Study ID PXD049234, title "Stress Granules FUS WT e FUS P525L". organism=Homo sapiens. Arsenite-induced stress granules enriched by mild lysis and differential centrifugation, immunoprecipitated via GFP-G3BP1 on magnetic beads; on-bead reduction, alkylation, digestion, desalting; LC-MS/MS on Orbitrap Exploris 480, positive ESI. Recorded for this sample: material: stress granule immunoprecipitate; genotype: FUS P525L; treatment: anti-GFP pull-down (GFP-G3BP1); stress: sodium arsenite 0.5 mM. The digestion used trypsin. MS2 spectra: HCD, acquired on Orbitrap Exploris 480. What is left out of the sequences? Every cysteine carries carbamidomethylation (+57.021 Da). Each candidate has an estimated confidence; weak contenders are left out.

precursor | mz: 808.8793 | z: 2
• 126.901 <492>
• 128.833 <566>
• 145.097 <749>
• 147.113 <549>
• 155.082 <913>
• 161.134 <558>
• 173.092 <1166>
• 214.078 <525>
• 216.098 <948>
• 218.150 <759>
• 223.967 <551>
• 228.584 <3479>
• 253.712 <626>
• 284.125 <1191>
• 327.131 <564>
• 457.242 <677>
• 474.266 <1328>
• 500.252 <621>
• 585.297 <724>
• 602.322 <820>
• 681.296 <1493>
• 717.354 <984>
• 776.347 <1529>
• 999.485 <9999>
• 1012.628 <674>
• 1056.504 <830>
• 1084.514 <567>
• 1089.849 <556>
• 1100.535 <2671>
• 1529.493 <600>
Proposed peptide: ATESQTPNADQGAQAK
Match confidence: very strong, 99%
Modified residues: none | Elemental formula: C64H105N21O28 | Theoretical neutral mass: 1615.7438 Da | Mass error: +0.2 ppm | Explained intensity: 64% | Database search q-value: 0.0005 | Protein match: Trophinin (TRO, Q12816) | Organism: Homo sapiens | Precursor neutral mass: 1615.744 Da
Peak assignments:
999.485  y10
1100.535  y11
474.266  y5
284.125  b3-H2O
173.092  b2
717.354  y7
216.098  internal-SQ
155.082  b2-H2O
602.322  y6
218.150  y2
145.097  a2
585.297  y6-NH3
457.242  y5-NH3
500.252  y10++
147.113  y1